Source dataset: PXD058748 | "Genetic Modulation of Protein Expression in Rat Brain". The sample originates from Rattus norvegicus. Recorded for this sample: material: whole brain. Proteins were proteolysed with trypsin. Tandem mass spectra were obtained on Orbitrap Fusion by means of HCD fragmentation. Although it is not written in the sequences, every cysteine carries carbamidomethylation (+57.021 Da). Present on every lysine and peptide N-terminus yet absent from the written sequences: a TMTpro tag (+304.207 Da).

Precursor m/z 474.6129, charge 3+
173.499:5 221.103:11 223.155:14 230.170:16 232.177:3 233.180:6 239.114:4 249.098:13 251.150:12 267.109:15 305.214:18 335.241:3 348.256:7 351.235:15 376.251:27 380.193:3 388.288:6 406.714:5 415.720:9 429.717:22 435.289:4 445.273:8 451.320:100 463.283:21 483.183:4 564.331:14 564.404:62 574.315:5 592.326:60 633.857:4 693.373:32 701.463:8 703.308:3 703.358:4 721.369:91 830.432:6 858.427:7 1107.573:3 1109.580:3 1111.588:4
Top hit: ASEEHLK
ID confidence: very high
Modifications: only the fixed ones
Molecular formula: C50[13C]14H106N12[15N]4O19
Calculated mass: 1420.8171 Da
Error: -0.2 ppm
Matched intensity: 87%
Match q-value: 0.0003
Species: Rattus norvegicus
Precursor neutral mass: 1420.817 Da
What each peak is: [(451.320, "y1"), (564.404, "y2"), (701.463, "y3"), (351.235, "y3++"), (376.251, "b1"), (463.283, "b2"), (592.326, "b3"), (721.369, "b4"), (858.427, "b5"), (429.717, "b5++"), (445.273, "b2-H2O"), (574.315, "b3-H2O"), (703.358, "b4-H2O"), (348.256, "a1"), (435.289, "a2"), (564.331, "a3"), (693.373, "a4"), (830.432, "a5"), (223.155, "int. HL-CO"), (239.114, "int. EH-CO"), (249.098, "int. EH-H2O"), (251.150, "int. HL"), (267.109, "int. EH"), (380.193, "int. EHL"), (483.183, "int. SEEH"), (305.214, "tag ion")]